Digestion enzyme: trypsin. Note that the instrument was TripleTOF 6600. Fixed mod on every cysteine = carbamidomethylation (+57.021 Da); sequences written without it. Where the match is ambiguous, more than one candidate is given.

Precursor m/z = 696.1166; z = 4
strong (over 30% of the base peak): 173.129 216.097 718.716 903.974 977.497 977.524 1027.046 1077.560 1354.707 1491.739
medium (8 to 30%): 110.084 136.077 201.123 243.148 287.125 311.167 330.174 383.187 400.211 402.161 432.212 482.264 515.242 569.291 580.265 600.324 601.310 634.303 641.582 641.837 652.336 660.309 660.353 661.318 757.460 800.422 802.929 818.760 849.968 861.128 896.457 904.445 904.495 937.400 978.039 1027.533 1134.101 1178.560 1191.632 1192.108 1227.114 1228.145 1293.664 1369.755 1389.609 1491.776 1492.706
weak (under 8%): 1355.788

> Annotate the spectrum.
mz,ion
432.212,y4
660.353,y6 +LD
896.457,y8 +HV
1354.707,y12
1491.776,y13 +H
802.929,y14 2+ +L
569.291,y15 3+ +T
903.974,y16 2+ +T
977.524,y17 2+ +F
1027.046,y18 2+ +V
1077.560,y19 2+ +T
718.716,y19 3+
1134.101,y20 2+ +I
1191.632,y21 2+ +D
1227.114,y22 2+ +A
861.128,y23 3+ +Q
201.123,b2 +IS
400.211,b4 +QA
515.242,b5 +D
311.167,b3-H2O
383.187,b4-NH3
173.129,a2
216.097,SQ internal
402.161,SQAD internal
978.039,y17 2+ isotope
1027.533,y18 2+ isotope

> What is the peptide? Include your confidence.
ISQADITVFTTLHPLFTHVLDEAGR (99%)

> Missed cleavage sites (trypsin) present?
Count: 0.